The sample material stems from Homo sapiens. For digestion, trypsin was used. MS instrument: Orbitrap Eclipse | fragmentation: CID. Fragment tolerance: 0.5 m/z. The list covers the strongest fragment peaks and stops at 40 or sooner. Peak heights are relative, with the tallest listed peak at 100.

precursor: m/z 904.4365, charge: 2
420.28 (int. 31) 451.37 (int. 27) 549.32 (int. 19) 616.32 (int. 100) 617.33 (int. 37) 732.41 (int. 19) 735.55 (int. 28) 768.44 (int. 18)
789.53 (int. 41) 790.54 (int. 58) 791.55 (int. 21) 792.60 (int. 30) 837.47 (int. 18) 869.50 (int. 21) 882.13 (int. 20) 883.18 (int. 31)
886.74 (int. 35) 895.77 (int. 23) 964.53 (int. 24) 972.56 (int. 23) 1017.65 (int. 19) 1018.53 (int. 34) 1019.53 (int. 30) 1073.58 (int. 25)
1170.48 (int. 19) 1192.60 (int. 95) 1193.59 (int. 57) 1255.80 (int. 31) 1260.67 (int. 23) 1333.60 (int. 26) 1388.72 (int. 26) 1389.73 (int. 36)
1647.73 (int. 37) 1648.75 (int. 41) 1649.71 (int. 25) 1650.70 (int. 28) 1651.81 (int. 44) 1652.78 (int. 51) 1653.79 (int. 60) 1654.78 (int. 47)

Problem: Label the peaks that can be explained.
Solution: {"420.28": "b1", "549.32": "b2", "616.32": "y4", "617.33": "y4 isotope", "735.55": "b3", "895.77": "prec-H2O++", "964.53": "b5", "972.56": "y7", "1073.58": "y8", "1192.60": "b7", "1193.59": "b7 isotope", "1388.72": "y10"}

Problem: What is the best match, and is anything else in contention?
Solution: (tmtpro)-DEWTQLDMFYR
ID confidence: 0.99

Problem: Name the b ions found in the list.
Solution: b1, b2, b3, b5 and b7.

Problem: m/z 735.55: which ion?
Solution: The identity of the m/z 735.55 peak is b3: the first 3 residues (DEW), charge 1+.

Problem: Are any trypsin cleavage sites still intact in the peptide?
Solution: Zero.

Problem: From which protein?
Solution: L-aminoadipate-semialdehyde dehydrogenase-phosphopantetheinyl transferase (AASDHPPT, Q9NRN7), residues 165 to 175.